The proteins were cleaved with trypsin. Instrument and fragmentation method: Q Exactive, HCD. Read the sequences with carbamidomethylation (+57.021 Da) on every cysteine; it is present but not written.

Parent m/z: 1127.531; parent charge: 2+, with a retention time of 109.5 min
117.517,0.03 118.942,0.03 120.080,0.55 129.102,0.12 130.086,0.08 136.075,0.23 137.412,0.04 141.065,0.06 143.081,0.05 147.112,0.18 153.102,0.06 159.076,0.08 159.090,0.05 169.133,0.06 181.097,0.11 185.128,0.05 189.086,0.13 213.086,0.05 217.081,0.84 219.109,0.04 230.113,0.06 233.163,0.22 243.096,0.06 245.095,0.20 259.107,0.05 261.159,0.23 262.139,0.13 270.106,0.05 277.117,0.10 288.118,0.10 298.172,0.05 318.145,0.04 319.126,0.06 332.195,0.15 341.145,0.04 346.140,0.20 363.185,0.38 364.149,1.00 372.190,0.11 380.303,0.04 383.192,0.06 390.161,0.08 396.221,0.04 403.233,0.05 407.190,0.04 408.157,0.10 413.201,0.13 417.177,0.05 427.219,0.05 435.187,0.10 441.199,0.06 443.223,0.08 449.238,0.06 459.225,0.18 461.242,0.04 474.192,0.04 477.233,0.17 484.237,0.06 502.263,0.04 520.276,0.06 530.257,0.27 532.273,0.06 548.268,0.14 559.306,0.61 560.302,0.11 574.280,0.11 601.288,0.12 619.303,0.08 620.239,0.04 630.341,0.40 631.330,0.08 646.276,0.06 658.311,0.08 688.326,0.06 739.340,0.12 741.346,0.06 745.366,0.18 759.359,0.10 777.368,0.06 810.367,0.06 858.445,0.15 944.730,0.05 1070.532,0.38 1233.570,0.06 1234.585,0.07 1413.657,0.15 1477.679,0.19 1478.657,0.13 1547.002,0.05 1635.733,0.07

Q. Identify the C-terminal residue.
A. Lysine, symbol K.

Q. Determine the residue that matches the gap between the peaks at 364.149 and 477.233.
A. The residue matching the gap of 113.084 is leucine or isoleucine (L/I), residue mass 113.084.

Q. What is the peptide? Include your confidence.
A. SEFLAAGTPM[+15.9949]YPDIDAPVTDK
Assignment confidence: very strong

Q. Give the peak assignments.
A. b3 (364.15) | b2 (217.08) | y5 (559.31) | F immonium (120.08) | y6 (630.34) | y3 (363.19) | y10 (1070.53) | b5-H2O (530.26) | Y immonium (136.08) | int. FL (261.16) | int. FL-CO (233.16) | int. PM[+15.9949] (245.10) | b3-H2O (346.14) | y13 (1477.68) | y1 (147.11) | b4-H2O (459.23) | y7 (745.37) | b4 (477.23) | int. FLA (332.20) | y8 (858.45) | b5 (548.27) | int. PVTD (413.20) | y2 (262.14) | a2 (189.09) | y13++ (739.34) | b6-H2O (601.29) | y1-H2O (129.10) | int. EF (277.12) | int. PM[+15.9949]Y (408.16) | b8-H2O (759.36) | int. GT (159.08) | b6 (619.30) | y1-NH3 (130.09) | b7-H2O (658.31) | y15 (1635.73) | a5 (520.28) | b8 (777.37) | a4 (449.24) | int. PDID (441.20) | int. DAPV (383.19) | int. AGT (230.11) | int. GT-H2O (141.07) | int. AA (143.08) | int. FLAA (403.23) | int. LA (185.13) | int. PD (213.09) | int. PVT (298.17) | int. EF-H2O (259.11) | int. PM[+15.9949]YPD (620.24)